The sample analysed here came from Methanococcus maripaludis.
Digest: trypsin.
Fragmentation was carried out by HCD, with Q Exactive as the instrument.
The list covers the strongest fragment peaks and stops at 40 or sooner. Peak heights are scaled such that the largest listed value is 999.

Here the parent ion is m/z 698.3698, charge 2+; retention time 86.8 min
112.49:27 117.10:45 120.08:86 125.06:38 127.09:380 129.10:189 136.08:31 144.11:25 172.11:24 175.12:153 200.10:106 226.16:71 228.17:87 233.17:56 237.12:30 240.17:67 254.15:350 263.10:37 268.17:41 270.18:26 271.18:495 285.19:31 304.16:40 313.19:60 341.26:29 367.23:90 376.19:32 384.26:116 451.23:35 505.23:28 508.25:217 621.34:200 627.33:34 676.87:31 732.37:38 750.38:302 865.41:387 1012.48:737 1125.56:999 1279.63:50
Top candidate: VK[Carbamyl]LFDELGFER
Match confidence: strong, 85%
Next best: [Carbamyl]-VKLFDELGFER - very weak, 5%
Molecular formula: C64H98N16O19
Monoisotopic mass: 1394.7194 Da
Precursor mass error: +4.0 ppm
Explained intensity: 76%
Source protein: Alanine--tRNA ligase (alaS, P61710)
Measured neutral mass: 1394.725 Da
Matched peaks, assuming the first: y9+ 1125.56; y8+ 1012.48; b2+ 271.18; y7+ 865.41; b2-NH3+ 254.15; y6+ 750.38; y4+ 508.25; y5+ 621.34; y1+ 175.12; b3+ 384.26; b3-NH3+ 367.23; F immonium 120.08; y10-NH3+ 1279.63; y2+ 304.16; y6-H2O+ 732.37; internal FD 263.10; y3+ 451.23; internal LFD 376.19; internal K[Carbamyl]L 285.19; internal LFDE 505.23